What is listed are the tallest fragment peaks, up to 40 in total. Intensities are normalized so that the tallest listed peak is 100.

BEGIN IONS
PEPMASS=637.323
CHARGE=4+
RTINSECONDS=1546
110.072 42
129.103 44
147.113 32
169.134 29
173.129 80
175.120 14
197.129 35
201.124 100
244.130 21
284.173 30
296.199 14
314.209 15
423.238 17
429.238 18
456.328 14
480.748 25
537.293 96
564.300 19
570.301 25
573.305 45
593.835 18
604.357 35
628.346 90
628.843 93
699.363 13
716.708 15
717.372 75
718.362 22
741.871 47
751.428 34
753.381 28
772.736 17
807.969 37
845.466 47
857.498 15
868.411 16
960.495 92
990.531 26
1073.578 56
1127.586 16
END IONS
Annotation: 175.120 (y1 +R), 741.871 (y12++), 244.130 (a3), 110.072 (imm H)
Proposed peptide: DGVQVTLVHDPENPHFMALDRR (possible, 60%)
Observed mass: 2545.263 Da

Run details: The sample was prepared from Acididesulfobacillus acetoxydans. Sample details: strain: DSM 29876; material: cells; medium: anoxic basal medium with glycerol and yeast extract; time: mid-exponential phase; treatment: nitrate as electron acceptor (20 mM nitrate). Protein digestion was performed with trypsin. The measurements used Orbitrap Exploris 480 as the mass spectrometer and HCD for fragmentation.